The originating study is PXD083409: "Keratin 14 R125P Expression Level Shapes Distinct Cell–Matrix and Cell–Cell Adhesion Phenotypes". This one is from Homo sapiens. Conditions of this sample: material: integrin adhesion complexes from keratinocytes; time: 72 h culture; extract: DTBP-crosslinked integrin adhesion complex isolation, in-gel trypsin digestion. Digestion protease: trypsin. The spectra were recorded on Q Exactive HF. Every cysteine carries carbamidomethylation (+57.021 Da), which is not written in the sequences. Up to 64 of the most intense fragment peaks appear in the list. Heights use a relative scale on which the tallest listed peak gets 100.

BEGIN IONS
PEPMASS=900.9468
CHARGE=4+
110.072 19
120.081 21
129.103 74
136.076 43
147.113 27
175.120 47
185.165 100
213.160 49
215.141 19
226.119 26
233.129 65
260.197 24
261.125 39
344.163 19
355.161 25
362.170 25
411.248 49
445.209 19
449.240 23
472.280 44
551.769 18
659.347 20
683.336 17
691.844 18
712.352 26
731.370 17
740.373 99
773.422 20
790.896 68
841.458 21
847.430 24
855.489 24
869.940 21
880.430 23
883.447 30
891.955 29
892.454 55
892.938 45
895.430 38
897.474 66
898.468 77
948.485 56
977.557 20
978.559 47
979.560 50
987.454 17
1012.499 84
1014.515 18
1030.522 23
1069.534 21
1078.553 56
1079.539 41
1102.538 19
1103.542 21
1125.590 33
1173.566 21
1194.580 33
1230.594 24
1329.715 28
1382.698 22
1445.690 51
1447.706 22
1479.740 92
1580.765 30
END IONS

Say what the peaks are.
y1+ +R at 175.120, y3+ +HV at 411.248, y5+ +WD at 712.352, y7+ +GK at 897.474, y7++ at 449.240, y8+ +N(deam) at 1012.499, y9+ +I at 1125.590, y11+ +QE at 1382.698, y11++ at 691.844, y12+ +P at 1479.740, y12++ at 740.373, y13+ +T at 1580.765, y13++ at 790.896, y14++ +I at 847.430, y16++ +TT at 948.485, y18++ +PY at 1078.553, b2+ +IV at 213.160, b7+ at 841.458, b9+ +NM(ox) at 1102.538, b9++ at 551.769, b10+ +A at 1173.566, b11+ +G at 1230.594, b13+ +TN at 1445.690, y11-NH3++ at 683.336, y12-H2O++ at 731.370, y18-H2O++ at 1069.534, a2+ at 185.165, internal-TI at 215.141, internal-PQ at 226.119, internal-PY-CO at 233.129, internal-PY at 261.125, internal-PYT-H2O at 344.163, internal-PQE at 355.161, internal-PYT at 362.170, imm(H) at 110.072, imm(Y) at 136.076, b9+ iso1 at 1103.542

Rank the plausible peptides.
  IVQTYHVNM(ox)AGTNPYTTITPQEIN(deam)GKWDHVR | probable, 95%

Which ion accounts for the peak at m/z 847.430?
The peak at m/z 847.430 is y14++: the last 14 residues (ITPQEINGKWDHVR), charge 2+.

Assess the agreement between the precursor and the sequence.
A theoretical m/z of 900.9440 puts the error at +3.2 ppm.

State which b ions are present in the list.
b2, b7, b9, b10, b11 and b13.